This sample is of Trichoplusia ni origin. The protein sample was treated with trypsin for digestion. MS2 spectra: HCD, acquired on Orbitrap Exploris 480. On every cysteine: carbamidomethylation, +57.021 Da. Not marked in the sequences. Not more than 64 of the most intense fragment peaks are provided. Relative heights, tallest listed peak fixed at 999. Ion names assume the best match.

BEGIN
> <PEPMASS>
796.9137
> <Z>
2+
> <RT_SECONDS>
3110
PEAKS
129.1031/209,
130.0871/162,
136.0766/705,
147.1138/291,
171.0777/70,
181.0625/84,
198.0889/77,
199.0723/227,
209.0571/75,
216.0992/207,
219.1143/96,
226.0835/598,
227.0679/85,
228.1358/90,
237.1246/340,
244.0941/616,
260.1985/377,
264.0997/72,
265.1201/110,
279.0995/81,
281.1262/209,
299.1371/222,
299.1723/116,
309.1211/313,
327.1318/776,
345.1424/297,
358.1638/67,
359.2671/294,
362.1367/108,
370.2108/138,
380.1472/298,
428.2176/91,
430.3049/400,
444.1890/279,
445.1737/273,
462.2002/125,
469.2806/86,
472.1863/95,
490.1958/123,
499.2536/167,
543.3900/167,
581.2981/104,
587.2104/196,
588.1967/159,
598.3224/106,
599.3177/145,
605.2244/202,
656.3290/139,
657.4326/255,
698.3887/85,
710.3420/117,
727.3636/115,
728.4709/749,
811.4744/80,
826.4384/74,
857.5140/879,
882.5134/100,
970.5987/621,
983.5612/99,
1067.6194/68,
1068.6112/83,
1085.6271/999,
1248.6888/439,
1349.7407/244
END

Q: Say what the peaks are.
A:
147.11	y1 +K
260.20	y2 +L
359.27	y3 +V
430.30	y4 +A
543.39	y5 +L
657.43	y6 +N
728.47	y7 +A
857.51	y8 +E
970.60	y9 +L
1085.63	y10 +D
1248.69	y11 +Y
1349.74	y12 +T
244.09	b2 +EN
345.14	b3 +T
129.10	y1-H2O
130.09	y1-NH3
1067.62	y10-H2O
226.08	b2-H2O
227.07	b2-NH3
327.13	b3-H2O
490.20	b4-H2O
605.22	b5-H2O
216.10	a2
228.14	int. NL
237.12	int. TY-CO
265.12	int. TY
279.10	int. YD
299.17	int. ANL
358.16	int. DLE
362.14	int. TYD-H2O
370.21	int. ANLA
380.15	int. TYD
428.22	int. LEAN
136.08	imm(Y)

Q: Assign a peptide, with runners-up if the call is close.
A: ENTYDLEANLAVLK [99%]

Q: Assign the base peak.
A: At m/z 1085.6271: y10, corresponding to the last 10 residues (DLEANLAVLK), charge 1+.

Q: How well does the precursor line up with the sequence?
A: Calculation gives m/z 796.9120, hence an error of +2.2 ppm.